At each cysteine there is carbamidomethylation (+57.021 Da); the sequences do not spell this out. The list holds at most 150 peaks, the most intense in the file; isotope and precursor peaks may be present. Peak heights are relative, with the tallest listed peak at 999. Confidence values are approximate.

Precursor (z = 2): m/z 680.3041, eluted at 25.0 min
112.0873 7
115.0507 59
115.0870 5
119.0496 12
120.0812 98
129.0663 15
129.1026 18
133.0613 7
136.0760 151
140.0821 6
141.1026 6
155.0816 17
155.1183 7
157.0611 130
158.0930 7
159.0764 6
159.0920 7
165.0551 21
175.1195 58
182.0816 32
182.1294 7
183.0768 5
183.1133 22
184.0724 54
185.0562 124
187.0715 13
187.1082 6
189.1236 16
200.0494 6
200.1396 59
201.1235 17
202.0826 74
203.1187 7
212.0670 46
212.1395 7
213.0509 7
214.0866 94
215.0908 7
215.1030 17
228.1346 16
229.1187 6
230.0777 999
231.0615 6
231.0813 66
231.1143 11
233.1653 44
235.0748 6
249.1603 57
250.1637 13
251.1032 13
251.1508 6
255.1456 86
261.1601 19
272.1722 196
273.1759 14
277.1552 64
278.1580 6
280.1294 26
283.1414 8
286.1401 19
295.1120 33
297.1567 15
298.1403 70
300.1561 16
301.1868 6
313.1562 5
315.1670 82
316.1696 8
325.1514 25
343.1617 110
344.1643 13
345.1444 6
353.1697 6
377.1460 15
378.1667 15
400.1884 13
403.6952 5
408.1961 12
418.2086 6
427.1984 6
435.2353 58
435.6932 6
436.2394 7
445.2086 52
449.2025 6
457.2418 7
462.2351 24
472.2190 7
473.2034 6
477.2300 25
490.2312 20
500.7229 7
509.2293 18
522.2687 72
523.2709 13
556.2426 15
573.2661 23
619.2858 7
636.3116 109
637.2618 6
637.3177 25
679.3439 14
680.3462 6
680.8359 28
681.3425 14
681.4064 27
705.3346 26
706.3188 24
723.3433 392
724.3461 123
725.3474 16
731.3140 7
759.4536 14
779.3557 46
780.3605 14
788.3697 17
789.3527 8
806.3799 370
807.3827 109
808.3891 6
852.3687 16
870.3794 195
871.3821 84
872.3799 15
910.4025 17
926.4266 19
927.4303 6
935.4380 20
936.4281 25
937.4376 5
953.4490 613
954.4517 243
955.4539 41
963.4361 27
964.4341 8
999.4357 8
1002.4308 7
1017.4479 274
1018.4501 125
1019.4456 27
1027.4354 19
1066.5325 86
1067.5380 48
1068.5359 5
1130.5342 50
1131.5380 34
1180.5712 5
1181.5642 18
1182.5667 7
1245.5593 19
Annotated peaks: 175.12 (y1), 272.17 (y2), 435.24 (y3), 522.27 (y4), 636.31 (y5), 723.34 (y6), 870.38 (y7), 435.69 (y7 2+), 1017.45 (y8), 509.23 (y8 2+), 1130.53 (y9), 1245.56 (y10), 230.08 (b2), 343.16 (b3), 490.23 (b4), 637.26 (b5), 158.09 (y1-NH3), 255.15 (y2-NH3), 418.21 (y3-NH3), 619.29 (y5-NH3), 705.33 (y6-H2O), 706.32 (y6-NH3), 353.17 (y6-H2O 2+), 806.38 (y7-CH4SO), 852.37 (y7-H2O), 403.70 (y7-CH4SO 2+), 953.45 (y8-CH4SO), 999.44 (y8-H2O), 477.23 (y8-CH4SO 2+), 1066.53 (y9-CH4SO), 1181.56 (y10-CH4SO), 212.07 (b2-H2O), 213.05 (b2-NH3), 325.15 (b3-H2O), 472.22 (b4-H2O), 473.20 (b4-NH3), 573.27 (b5-CH4SO), 202.08 (a2), 315.17 (a3), 462.24 (a4), 201.12 (int N[Deamidated]I-CO), 229.12 (int N[Deamidated]I), 233.17 (int IF-CO), 235.07 (int M[Oxidation]S), 251.10 (int SY), 261.16 (int IF), 295.11 (int FM[Oxidation]), 408.20 (int IFM[Oxidation]), 112.09 (immonium R-NH3), 120.08 (immonium F), 136.08 (immonium Y), 231.08 (b2 isotope), 273.18 (y2 isotope), 316.17 (a3 isotope), 344.16 (b3 isotope), 436.24 (y3 isotope), 523.27 (y4 isotope), 637.32 (y5 isotope), 724.35 (y6 isotope), 725.35 (y6 2nd isotope), 807.38 (y7-CH4SO isotope), 808.39 (y7-CH4SO 2nd isotope), 871.38 (y7 isotope), 872.38 (y7 2nd isotope), 954.45 (y8-CH4SO isotope), 955.45 (y8-CH4SO 2nd isotope), 1018.45 (y8 isotope), 1019.45 (y8 2nd isotope), 1067.54 (y9-CH4SO isotope), 1068.54 (y9-CH4SO 2nd isotope), 1131.54 (y9 isotope), 1182.57 (y10-CH4SO isotope)
Proposed peptides:
1. NN[Deamidated]IFM[Oxidation]SNSYPR	95%
Modifications: deamidation on N2 and oxidation on M5; Formula: C58H86N16O20S; Calculated monoisotopic mass: 1358.5925 Da; Share of listed intensity explained: 77%; Bonds covered: 10 of 10; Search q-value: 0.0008; Protein's organism: Homo sapiens; Precursor neutral mass: 1358.594 Da

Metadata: This sample is of Homo sapiens origin. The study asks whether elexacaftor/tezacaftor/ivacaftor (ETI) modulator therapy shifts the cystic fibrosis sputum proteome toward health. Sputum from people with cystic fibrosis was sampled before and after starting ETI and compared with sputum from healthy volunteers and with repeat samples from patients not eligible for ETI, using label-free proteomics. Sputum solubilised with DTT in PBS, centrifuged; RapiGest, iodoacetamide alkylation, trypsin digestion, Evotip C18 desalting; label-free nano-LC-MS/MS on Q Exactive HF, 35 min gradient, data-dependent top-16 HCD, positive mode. Sample conditions: material: sputum. Enzyme: trypsin. The peptides were measured on Q Exactive HF.